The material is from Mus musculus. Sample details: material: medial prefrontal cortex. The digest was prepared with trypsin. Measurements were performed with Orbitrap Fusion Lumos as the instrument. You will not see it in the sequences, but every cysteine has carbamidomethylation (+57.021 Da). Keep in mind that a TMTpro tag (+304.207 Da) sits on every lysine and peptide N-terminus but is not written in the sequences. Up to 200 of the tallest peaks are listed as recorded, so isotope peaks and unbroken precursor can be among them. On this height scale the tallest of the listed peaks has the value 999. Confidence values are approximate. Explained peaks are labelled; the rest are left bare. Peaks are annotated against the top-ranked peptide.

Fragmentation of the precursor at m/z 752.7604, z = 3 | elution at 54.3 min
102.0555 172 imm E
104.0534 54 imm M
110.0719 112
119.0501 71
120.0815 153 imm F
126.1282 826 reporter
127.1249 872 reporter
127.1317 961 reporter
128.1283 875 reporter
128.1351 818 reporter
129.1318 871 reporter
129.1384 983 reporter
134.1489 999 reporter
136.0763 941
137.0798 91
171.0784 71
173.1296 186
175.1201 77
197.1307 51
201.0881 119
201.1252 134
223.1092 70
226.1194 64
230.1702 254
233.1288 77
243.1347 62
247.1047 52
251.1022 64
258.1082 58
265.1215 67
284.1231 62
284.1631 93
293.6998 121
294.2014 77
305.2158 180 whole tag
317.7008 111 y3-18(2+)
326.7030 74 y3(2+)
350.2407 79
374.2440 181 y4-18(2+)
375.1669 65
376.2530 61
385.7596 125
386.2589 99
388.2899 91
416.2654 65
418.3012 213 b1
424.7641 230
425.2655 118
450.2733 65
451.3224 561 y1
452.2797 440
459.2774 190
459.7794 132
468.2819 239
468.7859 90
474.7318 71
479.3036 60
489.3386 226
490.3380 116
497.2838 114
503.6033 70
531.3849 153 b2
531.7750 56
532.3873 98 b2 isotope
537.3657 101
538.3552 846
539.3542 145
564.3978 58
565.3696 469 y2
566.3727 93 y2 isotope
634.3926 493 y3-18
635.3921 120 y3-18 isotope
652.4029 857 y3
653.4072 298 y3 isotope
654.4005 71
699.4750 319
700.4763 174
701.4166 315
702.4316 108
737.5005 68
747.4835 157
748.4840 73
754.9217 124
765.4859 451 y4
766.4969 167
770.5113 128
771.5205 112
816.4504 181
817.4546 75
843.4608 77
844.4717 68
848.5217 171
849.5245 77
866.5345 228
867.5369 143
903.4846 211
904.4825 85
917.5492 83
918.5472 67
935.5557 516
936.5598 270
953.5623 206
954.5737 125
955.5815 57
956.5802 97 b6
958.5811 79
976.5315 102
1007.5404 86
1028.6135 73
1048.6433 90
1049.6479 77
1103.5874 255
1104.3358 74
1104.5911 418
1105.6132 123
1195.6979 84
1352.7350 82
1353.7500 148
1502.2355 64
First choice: LLPQAEMFEQLSNK (confidence 90%); or LLPAQEMFEQLSNK (confidence 5%)
PTMs: only the fixed ones; Precursor error: +5.0 ppm; Share of listed intensity explained: 48%; Bond coverage: 7 of 13; Source protein: Microtubule-actin cross-linking factor 1, isoforms 1/2/3/4 (Macf1, Q9QXZ0); Species: Mus musculus; Observed mass: 2255.259 Da